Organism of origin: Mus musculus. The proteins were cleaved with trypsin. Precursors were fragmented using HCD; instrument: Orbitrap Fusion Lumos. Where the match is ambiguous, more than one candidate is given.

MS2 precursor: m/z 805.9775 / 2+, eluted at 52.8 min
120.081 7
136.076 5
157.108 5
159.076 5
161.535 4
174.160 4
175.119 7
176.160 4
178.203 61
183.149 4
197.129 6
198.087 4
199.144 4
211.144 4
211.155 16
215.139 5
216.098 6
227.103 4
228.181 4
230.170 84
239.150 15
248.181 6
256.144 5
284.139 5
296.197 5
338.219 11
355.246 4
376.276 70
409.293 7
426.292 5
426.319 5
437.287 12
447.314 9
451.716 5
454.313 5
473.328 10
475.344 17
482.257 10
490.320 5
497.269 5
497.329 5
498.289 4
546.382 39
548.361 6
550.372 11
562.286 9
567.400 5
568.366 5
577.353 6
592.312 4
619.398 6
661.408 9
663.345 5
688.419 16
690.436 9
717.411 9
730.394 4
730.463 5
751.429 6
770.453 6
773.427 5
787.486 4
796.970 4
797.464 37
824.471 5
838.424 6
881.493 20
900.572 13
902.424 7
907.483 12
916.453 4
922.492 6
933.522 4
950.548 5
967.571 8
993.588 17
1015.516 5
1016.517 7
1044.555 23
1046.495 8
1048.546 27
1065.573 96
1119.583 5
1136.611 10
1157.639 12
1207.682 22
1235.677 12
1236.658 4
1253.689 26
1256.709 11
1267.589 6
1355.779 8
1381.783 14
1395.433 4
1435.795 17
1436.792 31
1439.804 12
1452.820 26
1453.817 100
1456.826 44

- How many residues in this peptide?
  It has 12 residues.

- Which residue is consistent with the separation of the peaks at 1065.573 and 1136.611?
  A difference of 71.038 is observed; it matches alanine (A), residue mass 71.037.

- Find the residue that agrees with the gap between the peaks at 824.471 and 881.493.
  The gap equals 57.022 and corresponds to glycine (G), which has a residue mass of 57.021.

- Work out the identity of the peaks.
  136.076 is immonium Y; 228.181 is a2; 230.170 is whole tag; 239.150 is b2-NH3; 338.219 is b3-NH3; 355.246 is b3; 376.276 is y1; 426.319 is a4; 437.287 is b4-NH3; 454.313 is b4; 475.344 is y2; 546.382 is y3; 550.372 is b5-NH3; 567.400 is b5; 661.408 is y4; 730.463 is b6; 770.453 is b7-NH3; 787.486 is b7; 796.970 is prec-H2O^2; 797.464 is prec-NH3^2; 824.471 is y5; 881.493 is y6; 933.522 is b8-NH3; 950.548 is b8; 1044.555 is y7; 1048.546 is b9-NH3; 1065.573 is b9; 1119.583 is b10-NH3; 1136.611 is b10; 1157.639 is y8; 1207.682 is a11; 1235.677 is b11; 1256.709 is y9; 1355.779 is y10

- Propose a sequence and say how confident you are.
  RVVVLYGYDAVK(+229.16) (confidence 99%)